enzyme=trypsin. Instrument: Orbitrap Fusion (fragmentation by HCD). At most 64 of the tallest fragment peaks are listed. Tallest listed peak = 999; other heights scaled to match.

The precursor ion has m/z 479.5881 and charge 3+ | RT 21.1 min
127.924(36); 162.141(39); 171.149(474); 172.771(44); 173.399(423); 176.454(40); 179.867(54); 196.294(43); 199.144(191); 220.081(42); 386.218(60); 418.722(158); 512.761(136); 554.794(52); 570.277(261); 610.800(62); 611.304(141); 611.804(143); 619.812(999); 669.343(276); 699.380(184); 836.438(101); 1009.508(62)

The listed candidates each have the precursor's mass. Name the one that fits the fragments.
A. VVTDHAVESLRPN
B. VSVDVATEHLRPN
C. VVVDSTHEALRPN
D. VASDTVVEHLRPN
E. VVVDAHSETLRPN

C fits best. Totals of matched b and y ions: 4 for A, 2 for B, 9 for C, 2 for D and 6 for E.

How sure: 99%
Annotation:
- a2, 171.15
- b2, 199.14
- y3, 386.22
- y7(2+), 418.72
- y9(2+), 512.76
- y10(2+), 570.28
- y11-H2O(2+), 610.80
- y11-NH3(2+), 611.30
- y11-NH3(2+) isotope, 611.80
- y11(2+), 619.81
- y12(2+), 669.34
- y6, 699.38
- y7, 836.44